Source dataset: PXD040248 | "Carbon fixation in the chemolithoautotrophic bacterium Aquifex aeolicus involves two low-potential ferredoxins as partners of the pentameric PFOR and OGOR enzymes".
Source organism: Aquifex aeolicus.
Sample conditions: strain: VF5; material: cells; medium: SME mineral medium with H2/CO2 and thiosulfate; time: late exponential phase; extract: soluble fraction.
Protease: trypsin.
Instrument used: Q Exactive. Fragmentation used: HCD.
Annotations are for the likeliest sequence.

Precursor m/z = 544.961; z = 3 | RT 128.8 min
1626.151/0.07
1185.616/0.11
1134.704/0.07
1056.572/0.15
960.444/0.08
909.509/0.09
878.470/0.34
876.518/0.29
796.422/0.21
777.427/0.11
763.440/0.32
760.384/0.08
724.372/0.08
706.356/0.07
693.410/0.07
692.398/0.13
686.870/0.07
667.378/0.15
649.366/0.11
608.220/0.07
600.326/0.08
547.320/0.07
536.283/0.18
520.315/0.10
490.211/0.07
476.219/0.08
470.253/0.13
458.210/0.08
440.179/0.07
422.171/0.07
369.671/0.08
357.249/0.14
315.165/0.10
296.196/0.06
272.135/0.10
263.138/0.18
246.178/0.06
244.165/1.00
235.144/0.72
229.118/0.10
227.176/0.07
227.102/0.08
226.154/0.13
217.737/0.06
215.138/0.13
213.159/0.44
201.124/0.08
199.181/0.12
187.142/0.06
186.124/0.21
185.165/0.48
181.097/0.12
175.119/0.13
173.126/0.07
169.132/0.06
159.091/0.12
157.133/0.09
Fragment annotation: y2 = 244.17, y3 = 357.25, y4 = 520.32, y5 = 667.38, y6 = 796.42, y7 = 909.51, y8 = 1056.57, y9 = 1185.62, b2 = 263.14, b6 = 724.37, y2-H2O = 226.15, b6-H2O = 706.36, a2 = 235.14, internal GKE = 315.17, internal EFY-H2O = 422.17, internal EFY = 440.18
Match: YVGKEFLEFYLPK, 99%
Molecular formula: C82H117N15O20
Monoisotopic mass: 1631.8599 Da
Explained intensity: 39%
Taxon: Aquifex aeolicus
Precursor neutral mass: 1631.861 Da
Order taken from the database: Y1-V2, G3-K4, P12-K13